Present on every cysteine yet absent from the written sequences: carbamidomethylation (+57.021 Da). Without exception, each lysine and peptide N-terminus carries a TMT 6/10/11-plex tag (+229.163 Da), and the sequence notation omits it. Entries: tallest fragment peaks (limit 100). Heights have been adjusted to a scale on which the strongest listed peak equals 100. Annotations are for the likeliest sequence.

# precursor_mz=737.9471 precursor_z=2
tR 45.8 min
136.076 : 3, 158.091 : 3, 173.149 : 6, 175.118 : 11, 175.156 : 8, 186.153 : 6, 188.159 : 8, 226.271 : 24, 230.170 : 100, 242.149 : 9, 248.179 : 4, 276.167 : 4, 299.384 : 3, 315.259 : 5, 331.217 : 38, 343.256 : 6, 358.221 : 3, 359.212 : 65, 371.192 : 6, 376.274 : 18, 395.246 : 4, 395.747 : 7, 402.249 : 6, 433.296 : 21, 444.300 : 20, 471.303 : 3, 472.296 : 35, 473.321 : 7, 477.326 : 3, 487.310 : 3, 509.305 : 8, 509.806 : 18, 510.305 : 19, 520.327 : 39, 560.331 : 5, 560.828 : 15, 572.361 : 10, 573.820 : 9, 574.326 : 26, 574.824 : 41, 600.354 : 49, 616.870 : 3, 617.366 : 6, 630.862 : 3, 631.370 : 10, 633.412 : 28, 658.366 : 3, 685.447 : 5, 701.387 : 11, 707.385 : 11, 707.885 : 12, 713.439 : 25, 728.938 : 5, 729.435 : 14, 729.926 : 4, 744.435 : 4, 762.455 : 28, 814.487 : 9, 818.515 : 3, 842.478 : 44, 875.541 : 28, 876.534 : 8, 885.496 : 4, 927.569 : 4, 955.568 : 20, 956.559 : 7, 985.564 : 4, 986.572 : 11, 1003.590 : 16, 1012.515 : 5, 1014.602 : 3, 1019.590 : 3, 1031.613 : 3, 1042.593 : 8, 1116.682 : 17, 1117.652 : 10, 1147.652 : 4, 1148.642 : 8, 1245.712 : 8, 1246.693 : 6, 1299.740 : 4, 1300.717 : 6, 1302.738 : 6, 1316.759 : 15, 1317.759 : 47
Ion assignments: 230.170 [cleaved tag] | 242.149 [internal IQ] | 331.217 [a1] | 359.212 [b1] | 371.192 [internal QLE] | 376.274 [y1] | 433.296 [y2] | 444.300 [a2] | 472.296 [b2] | 520.327 [y3] | 572.361 [a3] | 600.354 [b3] | 633.412 [y4] | 685.447 [a4] | 713.439 [b4] | 728.938 [precursor-H2O 2+] | 729.435 [precursor-NH3 2+] | 762.455 [y5] | 814.487 [a5] | 842.478 [b5] | 875.541 [y6] | 927.569 [a6] | 955.568 [b6] | 986.572 [y7-NH3] | 1003.590 [y7] | 1014.602 [a7] | 1042.593 [b7] | 1116.682 [y8]
Best match: EIQLEISGK (99%)
Monoisotopic mass: 1473.8808 Da; Precursor error: -0.8 ppm; Matched intensity: 58%; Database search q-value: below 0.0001; Protein match: Nucleolar complex protein 2 homolog (NOC2L, Q9Y3T9); Organism: Homo sapiens; Order not fixed by the main ion series: none

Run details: The sample was obtained from Homo sapiens. Sample details: strain: SaOS-2; material: osteosarcoma cells; tmt mix: MST4 overexpression and empty vector control, three replicates each. Proteolysis: trypsin. Fragment spectra were generated by HCD and measured on Orbitrap Fusion.